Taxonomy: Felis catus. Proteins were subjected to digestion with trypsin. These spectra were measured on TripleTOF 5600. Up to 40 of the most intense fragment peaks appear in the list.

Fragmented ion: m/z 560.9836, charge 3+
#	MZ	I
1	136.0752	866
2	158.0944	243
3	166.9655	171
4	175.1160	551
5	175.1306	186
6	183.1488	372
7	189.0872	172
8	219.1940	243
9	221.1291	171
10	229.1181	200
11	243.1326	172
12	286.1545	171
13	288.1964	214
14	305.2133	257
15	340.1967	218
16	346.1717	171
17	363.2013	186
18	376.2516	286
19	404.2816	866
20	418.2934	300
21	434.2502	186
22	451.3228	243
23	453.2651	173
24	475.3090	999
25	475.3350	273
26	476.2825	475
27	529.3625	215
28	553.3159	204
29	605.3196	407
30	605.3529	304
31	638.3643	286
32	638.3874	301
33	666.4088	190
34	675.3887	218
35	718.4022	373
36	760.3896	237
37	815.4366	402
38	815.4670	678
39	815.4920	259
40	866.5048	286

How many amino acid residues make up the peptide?
Number of residues: 12.

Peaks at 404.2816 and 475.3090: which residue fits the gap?
The spacing comes out at 71.0274. That corresponds to alanine (A), residue mass 71.0371.

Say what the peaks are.
- immonium Y, 136.0752
- y1-NH3+, 158.0944
- y1+, 175.1160
- int ST, 189.0872
- int LD, 229.1181
- int LE, 243.1326
- tag ion, 305.2133
- y3-NH3+, 346.1717
- y3+, 363.2013
- b1+, 404.2816
- b2+, 475.3090
- y4+, 476.2825
- y5+, 605.3196
- b3+, 638.3874
- y6+, 718.4022
- y7+, 815.4670
- b5+, 866.5048

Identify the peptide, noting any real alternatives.
[iTRAQ8plex]-VAYLDPLELSTR
Estimated probability: 0.99

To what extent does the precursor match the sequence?
The error is -6.6 ppm relative to the theoretical m/z of 560.9873.